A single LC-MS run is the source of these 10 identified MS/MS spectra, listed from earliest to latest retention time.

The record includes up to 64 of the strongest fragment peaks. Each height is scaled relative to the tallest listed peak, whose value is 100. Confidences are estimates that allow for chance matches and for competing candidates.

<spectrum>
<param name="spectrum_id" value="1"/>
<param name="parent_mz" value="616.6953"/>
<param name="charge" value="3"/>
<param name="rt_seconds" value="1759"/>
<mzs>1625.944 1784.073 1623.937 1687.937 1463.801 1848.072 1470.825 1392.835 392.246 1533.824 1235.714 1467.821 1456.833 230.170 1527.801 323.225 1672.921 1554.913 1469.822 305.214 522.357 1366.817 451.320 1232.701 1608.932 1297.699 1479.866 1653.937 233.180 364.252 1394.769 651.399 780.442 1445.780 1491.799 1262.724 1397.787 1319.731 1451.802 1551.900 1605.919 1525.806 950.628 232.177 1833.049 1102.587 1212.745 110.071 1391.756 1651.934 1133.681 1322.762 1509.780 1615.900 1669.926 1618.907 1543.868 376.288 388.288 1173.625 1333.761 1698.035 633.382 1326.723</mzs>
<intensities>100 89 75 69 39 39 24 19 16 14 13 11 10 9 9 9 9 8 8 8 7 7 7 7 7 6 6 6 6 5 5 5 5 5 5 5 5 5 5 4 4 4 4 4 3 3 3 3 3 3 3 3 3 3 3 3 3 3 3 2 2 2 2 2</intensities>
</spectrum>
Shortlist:
* (tmtpro)-SPM(ox)K(tmtpro)EEAK(tmtpro), very likely
Monoisotopic mass: 1847.0644 Da
Organism: Rattus norvegicus
Measured neutral mass: 1847.064 Da
Peak identities: p = 1848.072, y7-CH4SO = 1392.835, b1 = 392.246, y7 = 1456.833, tag ion = 305.214, y2 = 522.357, y1 = 451.320, a1 = 364.252, y3 = 651.399, y4 = 780.442, b6-CH4SO = 1262.724, y5 = 1212.745, b5-CH4SO = 1133.681, b7-CH4SO = 1333.761, b6 = 1326.723

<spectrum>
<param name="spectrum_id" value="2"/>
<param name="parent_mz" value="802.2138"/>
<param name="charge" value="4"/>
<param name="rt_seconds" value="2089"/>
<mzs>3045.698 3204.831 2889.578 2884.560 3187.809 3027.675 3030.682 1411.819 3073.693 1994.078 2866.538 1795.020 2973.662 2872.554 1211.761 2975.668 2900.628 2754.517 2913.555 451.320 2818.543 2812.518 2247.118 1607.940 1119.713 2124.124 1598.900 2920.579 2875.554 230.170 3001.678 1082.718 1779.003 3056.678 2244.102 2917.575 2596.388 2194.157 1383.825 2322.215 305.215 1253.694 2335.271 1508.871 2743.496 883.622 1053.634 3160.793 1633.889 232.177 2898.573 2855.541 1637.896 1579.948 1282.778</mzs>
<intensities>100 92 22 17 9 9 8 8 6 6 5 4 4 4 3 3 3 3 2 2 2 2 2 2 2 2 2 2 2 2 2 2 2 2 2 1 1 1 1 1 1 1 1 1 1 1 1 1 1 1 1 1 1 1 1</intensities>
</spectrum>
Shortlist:
* (tmtpro)-RK(tmtpro)PEYEPVGNTDEAQK(tmtpro)K(tmtpro), very likely
Monoisotopic mass: 3204.8249 Da
Measured neutral mass: 3204.826 Da
Peak identities: b6 = 1411.819, y11 = 1795.020, y5 = 1211.761, y1 = 451.320, b8 = 1607.940, b4 = 1119.713, b13 = 2124.124, y9 = 1598.900, y4 = 1082.718, b10 = 1779.003, a6 = 1383.825, tag ion = 305.215, b7 = 1508.871, y2 = 883.622, a8 = 1579.948, b5 = 1282.778

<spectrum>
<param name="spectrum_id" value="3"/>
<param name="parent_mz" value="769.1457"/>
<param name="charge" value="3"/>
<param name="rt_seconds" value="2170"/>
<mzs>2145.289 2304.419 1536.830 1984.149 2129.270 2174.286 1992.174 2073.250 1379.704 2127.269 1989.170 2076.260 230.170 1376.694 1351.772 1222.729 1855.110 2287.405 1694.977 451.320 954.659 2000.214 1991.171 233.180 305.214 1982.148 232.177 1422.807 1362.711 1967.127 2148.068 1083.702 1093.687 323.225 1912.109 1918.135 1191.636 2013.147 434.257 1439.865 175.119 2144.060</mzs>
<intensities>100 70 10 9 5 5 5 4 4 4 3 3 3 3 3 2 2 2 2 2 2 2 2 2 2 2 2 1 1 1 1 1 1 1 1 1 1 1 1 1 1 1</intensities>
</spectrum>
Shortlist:
* (tmtpro)-EK(tmtpro)NLEEAK(tmtpro)K(tmtpro), very likely
Monoisotopic mass: 2304.4159 Da
Measured neutral mass: 2304.415 Da
Peak identities: b6 = 1351.772, b5 = 1222.729, b8 = 1855.110, y1 = 451.320, y3 = 954.659, tag ion = 305.214, b7 = 1422.807, y4 = 1083.702, b4 = 1093.687, b1 = 434.257, y7 = 1439.865

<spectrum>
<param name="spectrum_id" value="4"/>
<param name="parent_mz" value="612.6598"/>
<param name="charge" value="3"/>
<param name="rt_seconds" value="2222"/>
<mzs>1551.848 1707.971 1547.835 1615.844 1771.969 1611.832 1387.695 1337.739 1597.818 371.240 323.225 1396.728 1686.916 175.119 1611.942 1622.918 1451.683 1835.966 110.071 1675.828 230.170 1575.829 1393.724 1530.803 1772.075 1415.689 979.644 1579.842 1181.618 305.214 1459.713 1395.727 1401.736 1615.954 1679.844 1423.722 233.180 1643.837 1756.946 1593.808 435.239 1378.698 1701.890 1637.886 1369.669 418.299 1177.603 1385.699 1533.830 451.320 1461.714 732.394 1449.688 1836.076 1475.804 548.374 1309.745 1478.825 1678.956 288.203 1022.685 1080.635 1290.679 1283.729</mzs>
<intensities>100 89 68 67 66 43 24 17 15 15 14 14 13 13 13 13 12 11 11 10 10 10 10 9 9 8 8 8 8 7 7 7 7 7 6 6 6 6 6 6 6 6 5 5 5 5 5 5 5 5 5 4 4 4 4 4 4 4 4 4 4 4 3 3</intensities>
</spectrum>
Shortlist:
* (tmtpro)-LK(tmtpro)EC(cam)M(ox)DM(ox)LR, very likely
Monoisotopic mass: 1834.9600 Da
Organism: Rattus norvegicus
Measured neutral mass: 1834.958 Da
Peak identities: b6-CH4SO = 1337.739, y3-CH4SO = 371.240, y1 = 175.119, p = 1835.966, b3 = 979.644, tag ion = 305.214, b6 = 1401.736, b8-H2O = 1643.837, y3 = 435.239, b1 = 418.299, y2 = 288.203

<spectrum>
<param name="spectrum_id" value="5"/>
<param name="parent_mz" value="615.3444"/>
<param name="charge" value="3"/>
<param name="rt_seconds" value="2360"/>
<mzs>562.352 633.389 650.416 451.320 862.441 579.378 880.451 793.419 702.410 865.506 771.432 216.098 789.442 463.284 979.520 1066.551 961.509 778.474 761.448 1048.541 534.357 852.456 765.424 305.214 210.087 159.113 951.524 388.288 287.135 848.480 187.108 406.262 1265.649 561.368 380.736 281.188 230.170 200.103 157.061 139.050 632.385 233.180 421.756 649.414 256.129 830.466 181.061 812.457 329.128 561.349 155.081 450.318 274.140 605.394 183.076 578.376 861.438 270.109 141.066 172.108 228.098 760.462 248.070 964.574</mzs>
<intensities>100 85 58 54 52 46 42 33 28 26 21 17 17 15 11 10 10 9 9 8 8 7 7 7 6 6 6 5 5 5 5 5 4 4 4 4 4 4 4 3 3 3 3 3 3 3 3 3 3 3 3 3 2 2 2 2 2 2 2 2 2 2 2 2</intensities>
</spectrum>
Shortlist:
* (tmtpro)-TGVAC(cam)SVSQAQK(tmtpro), near certain
Monoisotopic mass: 1843.0119 Da
Measured neutral mass: 1843.011 Da
Peak identities: b3 = 562.352, b4 = 633.389, y3 = 650.416, y1 = 451.320, b6-H2O = 862.441, y2 = 579.378, b6 = 880.451, b5 = 793.419, y5 = 865.506, internal SQ = 216.098, b2 = 463.284, b7 = 979.520, b8 = 1066.551, b7-H2O = 961.509, y4 = 778.474, y4-NH3 = 761.448, b8-H2O = 1048.541, a3 = 534.357, a6 = 852.456, a5 = 765.424, tag ion = 305.214, internal SV-CO = 159.113, a7 = 951.524, internal SQA = 287.135, y5-NH3 = 848.480, internal SV = 187.108, b1 = 406.262, b10 = 1265.649, y2-H2O = 561.368, internal QA = 200.103, internal SVS-H2O = 256.129, internal SVS = 274.140, a4 = 605.394, internal QA-CO = 172.108, y4-H2O = 760.462, internal C(cam)S = 248.070, y6 = 964.574

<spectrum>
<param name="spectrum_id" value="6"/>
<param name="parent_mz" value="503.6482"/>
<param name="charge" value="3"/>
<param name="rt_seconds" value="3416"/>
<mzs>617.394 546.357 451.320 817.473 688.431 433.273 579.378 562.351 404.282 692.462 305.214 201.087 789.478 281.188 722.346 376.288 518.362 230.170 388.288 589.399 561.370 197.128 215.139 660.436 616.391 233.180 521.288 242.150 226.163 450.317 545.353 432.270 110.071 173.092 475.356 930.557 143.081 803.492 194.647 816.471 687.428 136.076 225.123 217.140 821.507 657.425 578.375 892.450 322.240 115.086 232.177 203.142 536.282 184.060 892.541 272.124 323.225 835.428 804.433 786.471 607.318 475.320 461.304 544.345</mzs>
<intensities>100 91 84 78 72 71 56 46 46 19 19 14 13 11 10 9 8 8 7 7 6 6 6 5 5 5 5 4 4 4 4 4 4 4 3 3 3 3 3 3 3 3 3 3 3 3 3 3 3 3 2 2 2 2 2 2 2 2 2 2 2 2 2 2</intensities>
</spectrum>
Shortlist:
* (tmtpro)-QLAAELQK(tmtpro), near certain
Monoisotopic mass: 1507.9219 Da
Organism: Rattus norvegicus
Measured neutral mass: 1507.923 Da
Peak identities: b3 = 617.394, b2 = 546.357, y1 = 451.320, b5 = 817.473, b4 = 688.431, b1 = 433.273, y2 = 579.378, y2-NH3 = 562.351, y3 = 692.462, tag ion = 305.214, internal AE = 201.087, a5 = 789.478, a2 = 518.362, a3 = 589.399, y2-H2O = 561.370, a4 = 660.436, internal LQ = 242.150, y1++ = 226.163, internal AE-CO = 173.092, b6 = 930.557, internal AA = 143.081, y4-H2O = 803.492, y4 = 821.507, internal AA-CO = 115.086, y5 = 892.541, internal AAE = 272.124

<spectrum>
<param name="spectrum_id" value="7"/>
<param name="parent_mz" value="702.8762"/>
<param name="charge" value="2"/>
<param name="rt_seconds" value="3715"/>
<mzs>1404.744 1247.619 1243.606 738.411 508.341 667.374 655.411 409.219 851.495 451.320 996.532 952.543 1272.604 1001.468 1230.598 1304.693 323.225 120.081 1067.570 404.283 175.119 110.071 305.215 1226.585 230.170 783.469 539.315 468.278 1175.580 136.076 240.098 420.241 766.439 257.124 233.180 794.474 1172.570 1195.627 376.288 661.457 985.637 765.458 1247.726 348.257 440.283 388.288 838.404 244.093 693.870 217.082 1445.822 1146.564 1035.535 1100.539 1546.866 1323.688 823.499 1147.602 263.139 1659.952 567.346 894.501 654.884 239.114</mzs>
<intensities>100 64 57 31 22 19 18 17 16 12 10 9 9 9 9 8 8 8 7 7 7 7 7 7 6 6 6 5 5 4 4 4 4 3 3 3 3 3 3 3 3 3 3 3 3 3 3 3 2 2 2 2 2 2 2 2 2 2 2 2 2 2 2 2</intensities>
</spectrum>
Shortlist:
* (tmtpro)-VYNISDFSR, very likely
Monoisotopic mass: 1403.7370 Da
Organism: Rattus norvegicus
Measured neutral mass: 1403.738 Da
Peak identities: p = 1404.744, y3 = 409.219, b6 = 996.532, y8 = 1001.468, immonium F = 120.081, b1 = 404.283, y1 = 175.119, tag ion = 305.215, immonium Y = 136.076, b4 = 794.474, a1 = 376.288, y7 = 838.404, p-H2O++ = 693.870, b2 = 567.346

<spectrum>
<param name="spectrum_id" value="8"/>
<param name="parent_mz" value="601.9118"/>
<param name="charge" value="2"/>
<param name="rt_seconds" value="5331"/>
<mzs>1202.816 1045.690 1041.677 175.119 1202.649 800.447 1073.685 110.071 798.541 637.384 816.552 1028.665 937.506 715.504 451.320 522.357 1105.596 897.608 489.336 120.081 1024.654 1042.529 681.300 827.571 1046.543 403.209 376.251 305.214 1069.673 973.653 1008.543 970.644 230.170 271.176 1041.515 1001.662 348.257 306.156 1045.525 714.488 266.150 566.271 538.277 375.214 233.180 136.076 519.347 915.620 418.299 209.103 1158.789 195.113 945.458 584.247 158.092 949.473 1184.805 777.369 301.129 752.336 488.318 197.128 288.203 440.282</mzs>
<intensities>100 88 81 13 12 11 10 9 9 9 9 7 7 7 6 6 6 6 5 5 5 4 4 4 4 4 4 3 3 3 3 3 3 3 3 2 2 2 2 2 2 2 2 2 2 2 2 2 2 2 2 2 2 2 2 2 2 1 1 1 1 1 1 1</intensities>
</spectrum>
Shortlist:
* (tmtpro)-ALLLTVLR, very likely
Monoisotopic mass: 1201.8083 Da
Measured neutral mass: 1201.809 Da
Peak identities: p = 1202.816, y1 = 175.119, b5-H2O = 798.541, b5 = 816.552, b4 = 715.504, b6-H2O = 897.608, b2 = 489.336, y7 = 827.571, b1 = 376.251, tag ion = 305.214, y2-NH3 = 271.176, a1 = 348.257, y6 = 714.488, b6 = 915.620, y1-NH3 = 158.092, y4 = 488.318, y2 = 288.203

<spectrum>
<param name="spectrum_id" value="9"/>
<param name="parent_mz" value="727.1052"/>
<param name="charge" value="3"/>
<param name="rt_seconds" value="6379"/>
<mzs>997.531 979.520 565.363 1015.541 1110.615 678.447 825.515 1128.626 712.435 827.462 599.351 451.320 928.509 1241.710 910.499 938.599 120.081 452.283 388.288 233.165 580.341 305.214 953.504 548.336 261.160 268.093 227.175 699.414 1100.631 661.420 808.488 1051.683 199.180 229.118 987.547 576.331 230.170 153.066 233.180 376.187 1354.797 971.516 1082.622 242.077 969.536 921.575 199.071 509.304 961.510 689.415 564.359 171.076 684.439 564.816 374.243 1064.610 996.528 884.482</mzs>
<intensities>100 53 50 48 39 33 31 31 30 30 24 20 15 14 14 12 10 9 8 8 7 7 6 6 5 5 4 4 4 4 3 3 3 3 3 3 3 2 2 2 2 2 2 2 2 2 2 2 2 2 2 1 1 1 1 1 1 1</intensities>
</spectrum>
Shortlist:
* (tmtpro)-FFIDTSIILFLNK(tmtpro), near certain
Monoisotopic mass: 2178.2950 Da
Measured neutral mass: 2178.294 Da
Peak identities: b6-H2O = 997.531, y2 = 565.363, b6 = 1015.541, b7-H2O = 1110.615, y3 = 678.447, y4 = 825.515, b7 = 1128.626, b3 = 712.435, b4 = 827.462, b2 = 599.351, y1 = 451.320, b5 = 928.509, b8 = 1241.710, b5-H2O = 910.499, y5 = 938.599, immonium F = 120.081, b1 = 452.283, internal FI-CO = 233.165, tag ion = 305.214, y2-NH3 = 548.336, internal FI = 261.160, internal II = 227.175, a7 = 1100.631, y3-NH3 = 661.420, y4-NH3 = 808.488, y6 = 1051.683, internal II-CO = 199.180, internal ID = 229.118, a6 = 987.547, internal FID = 376.187, b9 = 1354.797, y5-NH3 = 921.575, a3 = 684.439, internal ILF = 374.243

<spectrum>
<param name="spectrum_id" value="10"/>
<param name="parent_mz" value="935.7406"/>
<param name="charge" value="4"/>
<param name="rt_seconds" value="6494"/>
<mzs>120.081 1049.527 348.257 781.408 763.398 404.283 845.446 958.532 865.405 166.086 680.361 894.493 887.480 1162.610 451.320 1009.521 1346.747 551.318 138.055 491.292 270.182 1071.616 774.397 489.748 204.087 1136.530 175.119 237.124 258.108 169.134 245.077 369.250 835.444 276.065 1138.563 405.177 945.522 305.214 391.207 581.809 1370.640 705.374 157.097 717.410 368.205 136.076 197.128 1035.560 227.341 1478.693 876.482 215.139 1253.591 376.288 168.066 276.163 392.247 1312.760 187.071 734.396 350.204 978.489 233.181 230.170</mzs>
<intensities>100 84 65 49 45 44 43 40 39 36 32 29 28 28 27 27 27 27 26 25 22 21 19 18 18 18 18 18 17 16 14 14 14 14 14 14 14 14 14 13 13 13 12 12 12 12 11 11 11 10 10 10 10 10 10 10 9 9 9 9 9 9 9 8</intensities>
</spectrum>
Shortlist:
* (tmtpro)-DVADC(cam)LALILATMMPVSSNSPLTSLTFNAINR, very likely
Monoisotopic mass: 3738.9319 Da
Measured neutral mass: 3738.933 Da
Peak identities: immonium F = 120.081, b7 = 1049.527, b5 = 865.405, b8 = 1162.610, y12 = 1346.747, y1 = 175.119, y7 = 835.444, tag ion = 305.214, b4 = 705.374, y9 = 1035.560, a1 = 392.247, y6 = 734.396, b6 = 978.489

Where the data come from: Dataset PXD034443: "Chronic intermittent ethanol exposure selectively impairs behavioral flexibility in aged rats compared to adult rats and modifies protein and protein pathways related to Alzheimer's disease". This sample is of Rattus norvegicus origin. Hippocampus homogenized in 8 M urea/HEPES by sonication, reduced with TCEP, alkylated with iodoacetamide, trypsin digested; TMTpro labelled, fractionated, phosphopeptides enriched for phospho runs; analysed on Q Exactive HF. Conditions of this sample: material: hippocampus; time: aged (70 weeks old at start); tmt mix: ethanol gavage and water gavage rats; fraction: 6. Digestion was done with trypsin. Instrument | Q Exactive HF.